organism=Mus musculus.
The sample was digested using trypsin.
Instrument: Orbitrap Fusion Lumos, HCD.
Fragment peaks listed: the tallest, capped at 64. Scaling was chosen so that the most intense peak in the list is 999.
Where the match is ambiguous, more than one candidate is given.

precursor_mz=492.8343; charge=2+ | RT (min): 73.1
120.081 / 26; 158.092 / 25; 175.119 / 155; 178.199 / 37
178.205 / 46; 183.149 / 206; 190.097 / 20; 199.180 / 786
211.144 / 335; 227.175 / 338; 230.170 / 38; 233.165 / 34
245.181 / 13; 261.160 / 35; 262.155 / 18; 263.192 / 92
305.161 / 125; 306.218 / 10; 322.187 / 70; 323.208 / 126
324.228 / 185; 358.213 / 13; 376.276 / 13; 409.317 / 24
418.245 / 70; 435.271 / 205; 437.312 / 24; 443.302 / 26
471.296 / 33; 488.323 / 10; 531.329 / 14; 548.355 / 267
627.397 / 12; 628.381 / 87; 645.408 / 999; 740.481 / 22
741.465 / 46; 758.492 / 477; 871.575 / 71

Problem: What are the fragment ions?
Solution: 175.119: y1+ +R; 322.187: y2+ +F; 435.271: y3+ +I; 548.355: y4+ +L; 645.408: y5+ +P; 323.208: y5++; 758.492: y6+ +L; 871.575: y7+ +I; 227.175: b2+ +LI; 437.312: b4+ +LP; 158.092: y1-NH3+; 305.161: y2-NH3+; 418.245: y3-NH3+; 531.329: y4-NH3+; 628.381: y5-NH3+; 741.465: y6-NH3+; 199.180: a2+; 409.317: a4+; 183.149: int. LP-CO; 211.144: int. LP; 233.165: int. IF-CO; 261.160: int. IF; 324.228: int. ILP; 471.296: int. PLIF; 120.081: immonium F

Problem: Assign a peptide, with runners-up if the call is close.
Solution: LILPLIFR - 0.99

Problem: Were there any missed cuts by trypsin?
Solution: Missed sites: 0.

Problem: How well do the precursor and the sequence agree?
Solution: Theoretical m/z = 492.8339, thus error = +0.9 ppm.